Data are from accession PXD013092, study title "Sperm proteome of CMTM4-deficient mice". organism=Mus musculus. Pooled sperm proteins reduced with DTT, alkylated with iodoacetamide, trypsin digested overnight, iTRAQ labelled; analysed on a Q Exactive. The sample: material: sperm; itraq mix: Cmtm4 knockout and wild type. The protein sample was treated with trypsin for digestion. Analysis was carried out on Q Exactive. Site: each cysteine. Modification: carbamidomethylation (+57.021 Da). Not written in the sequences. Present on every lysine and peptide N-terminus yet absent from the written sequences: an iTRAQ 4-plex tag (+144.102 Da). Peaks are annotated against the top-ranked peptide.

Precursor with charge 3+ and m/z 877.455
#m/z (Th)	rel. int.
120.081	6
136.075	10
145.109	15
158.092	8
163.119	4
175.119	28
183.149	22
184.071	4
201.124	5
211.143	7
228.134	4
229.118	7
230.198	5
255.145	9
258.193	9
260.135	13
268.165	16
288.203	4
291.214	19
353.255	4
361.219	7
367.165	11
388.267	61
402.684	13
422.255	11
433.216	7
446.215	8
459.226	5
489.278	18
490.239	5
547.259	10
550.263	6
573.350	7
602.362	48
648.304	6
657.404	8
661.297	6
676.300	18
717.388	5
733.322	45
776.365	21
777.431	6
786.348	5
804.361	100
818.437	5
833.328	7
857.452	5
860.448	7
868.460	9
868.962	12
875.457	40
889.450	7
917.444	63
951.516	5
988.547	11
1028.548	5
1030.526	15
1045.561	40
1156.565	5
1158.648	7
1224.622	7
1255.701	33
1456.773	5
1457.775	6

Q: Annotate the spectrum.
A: 145.109 = tag ion, 158.092 = y(1)-NH3, 175.119 = y(1), 183.149 = internal PL-CO, 201.124 = internal SI, 211.143 = internal PL, 228.134 = internal GLG, 229.118 = internal DI, 268.165 = internal PLG, 288.203 = y(2), 433.216 = b(4), 489.278 = y(5), 490.239 = b(5), 547.259 = b(6), 602.362 = y(6), 648.304 = a(7), 676.300 = b(7), 717.388 = y(7), 733.322 = b(8), 776.365 = a(9), 786.348 = b(9)-H2O, 804.361 = b(9), 818.437 = y(8), 857.452 = y(19)++, 875.457 = y(9), 889.450 = a(10), 917.444 = b(10), 988.547 = y(10), 1030.526 = b(11), 1045.561 = y(11), 1156.565 = b(13)-H2O, 1158.648 = y(12), 1255.701 = y(13), 1456.773 = y(16), 1457.775 = y(16) isotope

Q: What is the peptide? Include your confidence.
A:
#1 GGSSGGEGALIGSGGSPLGLGTDIGGSIR [99%]

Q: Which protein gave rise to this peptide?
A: Fatty-acid amide hydrolase 1 (Faah, O08914), residues 215 to 243.

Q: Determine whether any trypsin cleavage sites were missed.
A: No.

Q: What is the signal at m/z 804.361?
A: You are looking at b(9) at m/z 804.361, which corresponds to the first 9 residues (GGSSGGEGA), charge 1+.